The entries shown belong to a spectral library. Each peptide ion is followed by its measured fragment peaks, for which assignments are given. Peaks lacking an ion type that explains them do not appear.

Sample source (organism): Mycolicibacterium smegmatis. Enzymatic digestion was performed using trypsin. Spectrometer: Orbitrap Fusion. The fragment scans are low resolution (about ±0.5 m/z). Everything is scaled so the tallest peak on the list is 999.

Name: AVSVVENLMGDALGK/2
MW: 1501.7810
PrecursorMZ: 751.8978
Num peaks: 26
129.11 221 y1-H2O
130.08 235 y1-NH3
143.08 799 a2
147.13 243 y1
171.16 561 b2
187.10 271 y2-NH3
204.16 698 y2
240.12 756 b3-H2O
258.18 550 b3
329.17 238 a4
339.20 999 b4-H2O
357.17 587 b4
388.27 227 y4
428.34 182 a5
524.18 185 y10²⁺
560.29 548 y6
691.31 703 y7
804.58 370 y8
901.51 201 y9-NH3
918.38 348 y9
1029.43 201 y10-H2O
1047.48 638 y10
1048.37 427 y10 13C
1146.67 557 y11
1147.58 469 y11 13C
1332.83 302 y13
P(correct): 99%

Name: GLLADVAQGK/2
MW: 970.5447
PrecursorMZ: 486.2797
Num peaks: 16
129.13 390 y1-H2O
143.12 999 a2
147.12 139 y1
171.11 489 b2
204.18 237 y2
315.15 318 y3-NH3
332.17 246 y3
403.27 390 y4
502.30 288 y5
503.35 79 y5 13C
600.33 73 y6-NH3
617.31 496 y6
618.35 116 y6 13C
688.42 720 y7
689.39 126 y7 13C
801.50 277 y8
P(correct): 99%

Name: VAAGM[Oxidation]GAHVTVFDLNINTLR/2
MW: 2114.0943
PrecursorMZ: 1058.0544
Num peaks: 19
171.15 137 b2
175.13 469 y1
288.20 144 y2
503.27 239 b6 or y4
683.37 223 a8
711.34 311 b8
730.45 151 y6
771.56 303 y13²⁺
782.49 149 a9
810.48 201 b9
843.59 620 y7
958.55 233 y8
1049.09 360 precursor-H2O²⁺
1105.69 634 y9
1106.71 269 y9 13C
1204.72 376 y10
1305.76 999 y11
1306.74 411 y11 13C
1404.79 234 y12
P(correct): 99%